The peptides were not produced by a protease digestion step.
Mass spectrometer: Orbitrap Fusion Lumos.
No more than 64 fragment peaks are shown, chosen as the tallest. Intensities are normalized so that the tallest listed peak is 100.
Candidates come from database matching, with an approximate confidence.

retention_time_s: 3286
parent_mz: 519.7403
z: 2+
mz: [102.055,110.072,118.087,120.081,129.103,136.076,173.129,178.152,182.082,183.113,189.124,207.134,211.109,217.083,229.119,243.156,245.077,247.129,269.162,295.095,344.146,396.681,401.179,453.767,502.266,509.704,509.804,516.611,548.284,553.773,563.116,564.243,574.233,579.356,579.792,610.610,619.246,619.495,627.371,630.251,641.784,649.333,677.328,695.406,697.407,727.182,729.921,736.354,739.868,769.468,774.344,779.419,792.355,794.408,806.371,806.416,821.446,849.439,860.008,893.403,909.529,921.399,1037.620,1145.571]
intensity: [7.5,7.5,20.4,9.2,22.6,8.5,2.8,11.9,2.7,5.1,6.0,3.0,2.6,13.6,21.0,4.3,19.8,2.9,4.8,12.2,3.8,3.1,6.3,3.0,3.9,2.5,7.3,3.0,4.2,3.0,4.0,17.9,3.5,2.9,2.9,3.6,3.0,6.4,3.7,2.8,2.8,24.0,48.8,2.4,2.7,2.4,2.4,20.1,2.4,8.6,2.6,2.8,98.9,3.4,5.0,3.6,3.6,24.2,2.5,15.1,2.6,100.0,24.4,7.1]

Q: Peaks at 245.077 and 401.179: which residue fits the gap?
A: Between the peaks lies a gap of 156.102, matching arginine (R), for which the residue mass is 156.101.

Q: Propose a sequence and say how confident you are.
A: DERYIDEV
Match probability: 0.99

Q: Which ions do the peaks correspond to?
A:
102.055	immonium E
118.087	y1+
136.076	immonium Y
217.083	a2+
229.119	y2-H2O+
245.077	b2+
247.129	y2+
344.146	y3-H2O+
396.681	b6++
401.179	b3+
548.284	internal RYID
564.243	b4+
649.333	a5+
677.328	b5+
774.344	b6-H2O+
792.355	b6+
794.408	y6+
893.403	a7+
921.399	b7+

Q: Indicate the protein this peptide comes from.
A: Voltage-dependent calcium channel subunit alpha-2/delta-2 (CACNA2D2, Q9NY47), residues 614 to 621.

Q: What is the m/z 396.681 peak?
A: Assignment for m/z 396.681: b6++, i.e. the first 6 residues (DERYID), charge 2+.

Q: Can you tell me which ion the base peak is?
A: m/z: 921.399 | Ion: b7+ | Description: the first 7 residues (DERYIDE), charge 1+